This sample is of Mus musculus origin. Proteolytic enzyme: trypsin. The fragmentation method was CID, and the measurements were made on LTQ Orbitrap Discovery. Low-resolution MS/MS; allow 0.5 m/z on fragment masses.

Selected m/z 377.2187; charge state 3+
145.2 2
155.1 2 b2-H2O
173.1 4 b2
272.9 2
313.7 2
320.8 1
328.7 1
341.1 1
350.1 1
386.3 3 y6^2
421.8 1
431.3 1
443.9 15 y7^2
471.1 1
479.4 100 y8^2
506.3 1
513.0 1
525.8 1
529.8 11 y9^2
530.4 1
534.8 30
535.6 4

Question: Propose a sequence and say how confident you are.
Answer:
#1 ATADNLIKQR - very high

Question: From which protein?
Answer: Enoyl-CoA delta isomerase 1, mitochondrial (Eci1, P42125), residues 248 to 257.

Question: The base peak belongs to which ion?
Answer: At m/z 479.4 the ion is y8^2, which denotes the last 8 residues (ADNLIKQR), charge 2+.

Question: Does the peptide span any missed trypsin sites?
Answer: The number of missed sites is 1: after K8.